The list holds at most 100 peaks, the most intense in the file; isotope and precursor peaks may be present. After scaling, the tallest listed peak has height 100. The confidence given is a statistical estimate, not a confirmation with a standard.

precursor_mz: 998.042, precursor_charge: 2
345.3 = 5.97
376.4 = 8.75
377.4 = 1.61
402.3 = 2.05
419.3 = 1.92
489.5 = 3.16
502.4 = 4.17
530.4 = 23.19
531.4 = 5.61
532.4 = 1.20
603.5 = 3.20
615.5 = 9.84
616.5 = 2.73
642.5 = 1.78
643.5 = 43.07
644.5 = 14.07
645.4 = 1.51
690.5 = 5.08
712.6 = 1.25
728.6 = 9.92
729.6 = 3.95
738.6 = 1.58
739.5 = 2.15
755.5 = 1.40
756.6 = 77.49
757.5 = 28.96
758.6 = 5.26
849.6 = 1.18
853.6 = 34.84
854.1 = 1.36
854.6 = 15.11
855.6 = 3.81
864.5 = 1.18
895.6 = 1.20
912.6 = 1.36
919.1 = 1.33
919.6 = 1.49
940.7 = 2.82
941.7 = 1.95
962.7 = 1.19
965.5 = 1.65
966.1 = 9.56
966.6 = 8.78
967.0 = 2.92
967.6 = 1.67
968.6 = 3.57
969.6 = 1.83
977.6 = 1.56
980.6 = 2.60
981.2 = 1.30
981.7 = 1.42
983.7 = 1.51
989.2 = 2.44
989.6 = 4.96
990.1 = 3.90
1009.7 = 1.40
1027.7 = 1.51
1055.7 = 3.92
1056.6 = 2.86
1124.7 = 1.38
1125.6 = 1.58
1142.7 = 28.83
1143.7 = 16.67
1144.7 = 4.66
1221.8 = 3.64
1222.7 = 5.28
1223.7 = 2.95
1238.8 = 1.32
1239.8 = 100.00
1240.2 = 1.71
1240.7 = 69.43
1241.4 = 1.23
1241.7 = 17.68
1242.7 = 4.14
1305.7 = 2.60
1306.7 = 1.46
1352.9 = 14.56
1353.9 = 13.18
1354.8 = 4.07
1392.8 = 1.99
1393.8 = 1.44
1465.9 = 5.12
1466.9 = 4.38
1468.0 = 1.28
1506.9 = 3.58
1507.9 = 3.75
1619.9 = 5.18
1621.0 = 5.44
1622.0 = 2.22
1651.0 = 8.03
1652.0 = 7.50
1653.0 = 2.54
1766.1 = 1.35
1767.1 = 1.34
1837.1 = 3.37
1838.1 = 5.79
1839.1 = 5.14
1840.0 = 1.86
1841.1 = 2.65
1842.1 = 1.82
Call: (+229.16)-DGQLLPSSN(+0.98)YSNIK(+229.16) - fairly confident, 95%
Cleavages seen: 11 of 13; Precursor neutral mass: 1994.069 Da; Residues whose order the peaks leave open: P6-S7, N9-Y10
Fragment ions:
345.3 b1+
376.4 y1+
377.4 y1+ isotope
402.3 b2+
489.5 y2+
502.4 a3+
530.4 b3+
531.4 b3+ isotope
603.5 y3+
615.5 a4+
643.5 b4+
644.5 b4+ isotope
690.5 y4+
728.6 a5+
739.5 b5-NH3+
756.6 b5+
757.5 b5+ isotope
853.6 y5+ or b6+
940.7 b7+
941.7 b7+ isotope
968.6 y6+
969.6 y6+ isotope
989.2 p-H2O++
1055.7 y7+
1056.6 y7+ isotope
1142.7 y8+ or b9+
1221.8 y9-H2O+
1222.7 y9-NH3+
1223.7 y9-NH3+ isotope
1239.8 y9+
1305.7 b10+
1306.7 b10+ isotope
1352.9 y10+
1353.9 y10+ isotope
1465.9 y11+
1466.9 y11+ isotope
1506.9 b12+
1507.9 b12+ isotope
1619.9 b13+
1621.0 b13+ isotope
1651.0 y13+
1652.0 y13+ isotope

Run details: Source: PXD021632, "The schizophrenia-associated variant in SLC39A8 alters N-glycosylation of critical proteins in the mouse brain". The material is from Mus musculus. Sample details: material: cerebral cortex; time: adult; extract: N-glycopeptides (HILIC and multi-lectin enrichment, PNGase F deglycosylated); fraction: 9. Protease: trypsin. Instrument: Orbitrap Fusion Lumos, CID. Fragment tolerance: 0.5 m/z.